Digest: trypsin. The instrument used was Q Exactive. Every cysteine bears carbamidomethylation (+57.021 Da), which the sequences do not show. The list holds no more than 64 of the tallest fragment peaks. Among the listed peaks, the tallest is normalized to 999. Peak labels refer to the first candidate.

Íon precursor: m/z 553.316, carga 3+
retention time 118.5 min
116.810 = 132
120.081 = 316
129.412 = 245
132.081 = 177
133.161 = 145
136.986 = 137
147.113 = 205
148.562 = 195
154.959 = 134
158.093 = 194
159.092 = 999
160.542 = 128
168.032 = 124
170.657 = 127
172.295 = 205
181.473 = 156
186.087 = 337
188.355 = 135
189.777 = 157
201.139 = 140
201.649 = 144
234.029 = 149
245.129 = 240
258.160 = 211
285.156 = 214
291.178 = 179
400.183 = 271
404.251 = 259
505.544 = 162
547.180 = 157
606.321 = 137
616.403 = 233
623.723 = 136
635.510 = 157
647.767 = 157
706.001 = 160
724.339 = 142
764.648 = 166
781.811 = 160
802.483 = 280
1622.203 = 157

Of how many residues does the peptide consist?
15 residues.

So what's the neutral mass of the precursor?
Multiplying (m/z − 1.00728) by 3 gives a neutral mass of 1656.926 Da.

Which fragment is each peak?
120.081 → imm. F
147.113 → y1
158.093 → a2
159.092 → imm. W
186.087 → b2
245.129 → internal-PF
285.156 → b3
400.183 → b4
404.251 → y4
616.403 → y6
802.483 → y7

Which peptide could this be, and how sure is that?
NAVDVPFLWVISGLK (0.99)

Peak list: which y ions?
y1, y4, y6 and y7.

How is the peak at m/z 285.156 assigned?
Peak at m/z 285.156, assigned b3: the first 3 residues (NAV), charge 1+.